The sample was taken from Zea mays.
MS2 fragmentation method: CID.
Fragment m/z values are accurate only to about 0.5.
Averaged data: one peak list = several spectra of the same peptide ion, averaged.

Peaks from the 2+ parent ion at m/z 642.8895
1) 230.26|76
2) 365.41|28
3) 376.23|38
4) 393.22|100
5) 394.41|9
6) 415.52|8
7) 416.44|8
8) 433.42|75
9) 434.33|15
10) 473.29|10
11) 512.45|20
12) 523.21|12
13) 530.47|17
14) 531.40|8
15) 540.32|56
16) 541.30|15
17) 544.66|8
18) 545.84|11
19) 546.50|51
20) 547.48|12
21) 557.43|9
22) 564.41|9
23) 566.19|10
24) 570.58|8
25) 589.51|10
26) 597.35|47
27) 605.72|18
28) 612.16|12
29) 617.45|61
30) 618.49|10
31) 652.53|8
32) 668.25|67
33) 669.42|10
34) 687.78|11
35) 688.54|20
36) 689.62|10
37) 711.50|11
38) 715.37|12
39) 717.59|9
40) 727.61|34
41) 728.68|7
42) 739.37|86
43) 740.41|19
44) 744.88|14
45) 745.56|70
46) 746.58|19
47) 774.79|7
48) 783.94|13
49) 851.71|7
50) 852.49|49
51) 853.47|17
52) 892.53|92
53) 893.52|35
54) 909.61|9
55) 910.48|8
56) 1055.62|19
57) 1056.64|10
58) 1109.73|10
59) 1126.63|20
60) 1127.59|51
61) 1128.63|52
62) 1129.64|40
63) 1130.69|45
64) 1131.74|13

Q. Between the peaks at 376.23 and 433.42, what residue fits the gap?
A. The gap comes to 57.19. The residue that fits is glycine (G), residue mass 57.02.

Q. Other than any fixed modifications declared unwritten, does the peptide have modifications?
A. Yes, record a TMT 6/10/11-plex tag on the N-terminus and a TMT 6/10/11-plex tag on K8.

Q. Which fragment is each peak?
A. 376.23 y1, 393.22 b1, 394.41 b1+i, 433.42 y2, 434.33 y2+i, 512.45 a2, 540.32 b2, 541.30 b2+i, 546.50 y3, 547.48 y3+i, 597.35 b3, 617.45 y4, 618.49 y4+i, 668.25 b4, 669.42 b4+i, 688.54 y5, 689.62 y5+i, 739.37 b5, 740.41 b5+i, 745.56 y6, 746.58 y6+i, 852.49 b6, 853.47 b6+i, 892.53 y7, 893.52 y7+i, 909.61 b7

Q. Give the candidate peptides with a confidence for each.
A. (+229.16)-YFGAALGK(+229.16)
Confidence: 0.99

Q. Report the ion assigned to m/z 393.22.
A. For m/z 393.22, the assignment is b1: the first residue (Y), charge 1+.

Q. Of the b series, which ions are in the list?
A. b1, b2, b3, b4, b5, b6 and b7.